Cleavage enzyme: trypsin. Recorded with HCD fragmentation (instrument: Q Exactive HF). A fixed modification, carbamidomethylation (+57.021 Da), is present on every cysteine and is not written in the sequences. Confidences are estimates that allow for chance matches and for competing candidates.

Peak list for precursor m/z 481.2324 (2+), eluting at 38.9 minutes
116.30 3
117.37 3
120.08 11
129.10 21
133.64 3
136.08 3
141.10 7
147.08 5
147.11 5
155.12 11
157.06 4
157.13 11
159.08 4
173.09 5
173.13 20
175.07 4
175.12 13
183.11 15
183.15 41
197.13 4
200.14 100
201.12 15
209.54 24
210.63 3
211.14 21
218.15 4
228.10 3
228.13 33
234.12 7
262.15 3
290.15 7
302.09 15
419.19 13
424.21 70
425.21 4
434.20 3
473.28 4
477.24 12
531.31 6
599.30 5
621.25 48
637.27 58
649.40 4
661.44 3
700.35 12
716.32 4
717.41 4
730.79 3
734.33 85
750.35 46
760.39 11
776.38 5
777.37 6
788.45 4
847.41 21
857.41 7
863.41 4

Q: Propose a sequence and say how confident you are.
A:
#1 NIISDEDR (99%)

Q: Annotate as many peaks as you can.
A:
173.13 internal-IS-CO
175.12 y1+
183.11 internal-IS-H2O
200.14 a2+
201.12 internal-IS
228.13 b2+
290.15 y2+
419.19 y3+
424.21 y7++
621.25 y5+
716.32 y6-H2O+
734.33 y6+
847.41 y7+

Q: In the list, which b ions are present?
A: b2.